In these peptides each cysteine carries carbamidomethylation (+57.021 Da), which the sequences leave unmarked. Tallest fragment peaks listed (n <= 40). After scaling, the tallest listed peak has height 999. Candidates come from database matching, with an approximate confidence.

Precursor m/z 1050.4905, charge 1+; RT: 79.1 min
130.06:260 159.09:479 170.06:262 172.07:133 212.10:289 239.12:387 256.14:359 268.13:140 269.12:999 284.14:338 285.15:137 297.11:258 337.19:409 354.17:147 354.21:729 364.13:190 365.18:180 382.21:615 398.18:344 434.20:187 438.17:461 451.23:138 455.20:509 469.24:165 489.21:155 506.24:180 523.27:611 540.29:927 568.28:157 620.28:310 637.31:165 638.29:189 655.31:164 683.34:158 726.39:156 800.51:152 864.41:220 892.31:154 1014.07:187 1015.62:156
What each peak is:
297.11 → y2+
864.41 → y8+
284.14 → b2+
398.18 → b3+
455.20 → b4+
568.28 → b5+
655.31 → b6+
438.17 → b4-NH3+
637.31 → b6-H2O+
638.29 → b6-NH3+
256.14 → a2+
540.29 → a5+
269.12 → int. PNG
285.15 → int. NGI
382.21 → int. PNGI
469.24 → int. PNGIS
159.09 → imm W
Likeliest peptide: WPNGISVDY (confidence 99%)
PTMs: none
Formula: C49H67N11O15
Precursor error: +1.3 ppm
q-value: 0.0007
Source protein: Prolow-density lipoprotein receptor-related protein 1 (LRP1, Q07954)
Position in protein: 2053-2061
Measured neutral mass: 1049.483 Da

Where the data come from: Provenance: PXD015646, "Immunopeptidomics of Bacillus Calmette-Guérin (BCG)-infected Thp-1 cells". The study looks for mycobacterial peptides presented by HLA molecules on THP-1 macrophages infected with BCG, to find new tuberculosis vaccine antigens. HLA class I (W6/32) peptides were eluted from infected cells under several conditions (live or heat-killed BCG, with or without IFN-gamma plus anti-IL10, harvested at 1 or 7 days). Each sample was split into two HPLC fraction pools. The sample: organism: Homo sapiens infected with Mycobacterium bovis BCG; strain: THP-1; material: macrophage-like cells (PMA-differentiated); treatment: infection with BCG-GFP; extract: HLA class I-bound peptides (W6/32 immunoprecipitation); fraction: pooled odd HPLC fractions. Was there a digestion step? No, the peptides were measured without protease treatment. Recorded on Orbitrap Fusion Lumos.